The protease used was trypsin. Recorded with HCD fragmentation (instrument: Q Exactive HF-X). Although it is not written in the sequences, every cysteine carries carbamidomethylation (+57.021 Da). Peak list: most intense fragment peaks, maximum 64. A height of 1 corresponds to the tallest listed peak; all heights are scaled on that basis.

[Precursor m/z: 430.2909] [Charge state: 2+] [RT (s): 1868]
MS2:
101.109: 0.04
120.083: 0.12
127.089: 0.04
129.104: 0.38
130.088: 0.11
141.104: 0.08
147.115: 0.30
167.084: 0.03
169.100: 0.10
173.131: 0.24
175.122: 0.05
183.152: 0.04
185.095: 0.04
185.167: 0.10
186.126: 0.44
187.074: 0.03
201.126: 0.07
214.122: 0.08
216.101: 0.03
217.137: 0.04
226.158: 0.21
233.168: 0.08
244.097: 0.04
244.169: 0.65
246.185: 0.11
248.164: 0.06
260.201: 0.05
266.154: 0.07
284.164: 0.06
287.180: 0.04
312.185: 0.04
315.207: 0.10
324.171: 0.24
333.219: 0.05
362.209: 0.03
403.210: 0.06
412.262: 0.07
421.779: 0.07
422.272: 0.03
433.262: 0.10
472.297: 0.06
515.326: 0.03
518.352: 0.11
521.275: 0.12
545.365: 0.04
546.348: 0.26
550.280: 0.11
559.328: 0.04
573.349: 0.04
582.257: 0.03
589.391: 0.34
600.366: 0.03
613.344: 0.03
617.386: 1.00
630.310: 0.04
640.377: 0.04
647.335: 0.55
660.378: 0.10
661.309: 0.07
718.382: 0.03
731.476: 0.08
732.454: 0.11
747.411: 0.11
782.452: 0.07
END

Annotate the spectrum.
147.12 [y1], 248.16 [y2], 731.48 [y7], 186.13 [b2], 130.09 [y1-17], 169.10 [b2-17], 101.11 [a1], 421.78 [precursor-17^2+]

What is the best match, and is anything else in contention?
KGITIVTK, high